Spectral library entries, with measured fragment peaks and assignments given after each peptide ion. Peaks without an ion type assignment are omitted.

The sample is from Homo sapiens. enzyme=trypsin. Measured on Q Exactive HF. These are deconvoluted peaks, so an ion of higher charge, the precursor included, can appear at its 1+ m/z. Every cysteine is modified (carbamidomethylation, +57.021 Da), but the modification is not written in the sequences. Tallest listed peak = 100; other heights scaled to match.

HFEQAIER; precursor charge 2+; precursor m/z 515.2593
102.055 | 5.3 immonium E; 110.072 | 100.0 immonium H; 112.087 | 5.0 immonium R-NH3; 120.081 | 4.1 immonium F;
175.119 | 24.8 y1+; 215.139 | 8.9 int IE-CO; 243.134 | 4.8 int IE; 257.139 | 32.9 a2+;
285.134 | 42.1 b2+; 304.161 | 2.1 y2+; 314.168 | 2.9 int AIE; 396.166 | 12.0 b3-H2O+;
414.176 | 2.1 b3+; 476.213 | 2.4 int FEQA; 488.282 | 7.3 y4+; 613.272 | 4.4 b5+;
616.341 | 15.1 y5+; 726.355 | 2.0 b6+; 727.375 | 4.3 y6-H2O+; 745.383 | 66.9 y6+;
892.452 | 86.3 y7+; 1029.510 | 78.1 prec+
Estimated probability: 0.99

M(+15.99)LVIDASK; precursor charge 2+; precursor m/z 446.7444
129.102 | 57.1 y1-H2O+; 130.086 | 33.1 y1-NH3+; 147.113 | 63.0 y1+; 197.128 | 16.0 b2-CH4SO+;
216.134 | 5.8 y2-H2O+; 233.132 | 100.0 a2+; 234.145 | 25.0 y2+; 261.127 | 26.9 b2+;
296.196 | 10.7 b3-CH4SO+; 305.182 | 42.4 y3+; 360.195 | 27.7 b3+; 420.208 | 39.9 y4+;
515.281 | 5.3 y5-H2O+; 524.307 | 6.6 b5-CH4SO+; 533.293 | 68.4 y5+; 632.360 | 94.8 y6+;
745.445 | 18.2 y7+
Estimated probability: 0.99